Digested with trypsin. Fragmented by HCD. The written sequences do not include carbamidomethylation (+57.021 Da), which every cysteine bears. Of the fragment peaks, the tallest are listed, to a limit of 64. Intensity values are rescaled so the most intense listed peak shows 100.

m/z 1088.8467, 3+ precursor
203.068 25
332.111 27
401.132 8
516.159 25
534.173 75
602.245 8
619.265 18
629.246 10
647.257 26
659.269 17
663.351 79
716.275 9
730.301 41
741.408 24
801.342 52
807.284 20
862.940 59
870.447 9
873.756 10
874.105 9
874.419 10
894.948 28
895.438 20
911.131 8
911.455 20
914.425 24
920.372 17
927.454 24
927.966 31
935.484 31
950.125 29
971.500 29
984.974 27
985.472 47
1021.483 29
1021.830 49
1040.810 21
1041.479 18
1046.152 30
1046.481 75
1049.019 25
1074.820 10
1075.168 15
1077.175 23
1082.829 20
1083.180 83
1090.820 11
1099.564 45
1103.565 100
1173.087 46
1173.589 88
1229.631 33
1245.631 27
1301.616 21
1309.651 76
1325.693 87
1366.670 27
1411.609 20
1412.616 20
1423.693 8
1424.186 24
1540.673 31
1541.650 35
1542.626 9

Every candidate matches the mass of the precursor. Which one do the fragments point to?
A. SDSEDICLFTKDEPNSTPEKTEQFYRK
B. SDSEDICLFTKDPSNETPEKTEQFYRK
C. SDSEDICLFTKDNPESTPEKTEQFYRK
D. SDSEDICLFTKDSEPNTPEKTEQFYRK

A = SDSEDICLFTKDEPNSTPEKTEQFYRK. Ion matches (b and y): 20 for A, 18 for B, 18 for C and 18 for D.

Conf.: 99%
Peaks accounted for:
y5	741.408
y6	870.447
y7	971.500
y10	1325.693
y10(2+)	663.351
y14(2+)	862.940
y15(2+)	927.454
y16(2+)	984.974
y17(2+)	1049.019
y18(2+)	1099.564
y19(2+)	1173.087
y20(2+)	1229.631
y21(2+)	1309.651
y23(2+)	1423.693
b2	203.068
b5	534.173
b6	647.257
b7	807.284
b8	920.372
b12	1411.609
b13	1540.673
b4-H2O	401.132
b5-H2O	516.159
b6-H2O	629.246
a6	619.265
parent-H2O(3+)	1082.829
parent-NH3(3+)	1083.180
internal-DSE	332.111
y16(2+) M+1	985.472
y19(2+) M+1	1173.589
b12 M+1	1412.616
y23(2+) M+1	1424.186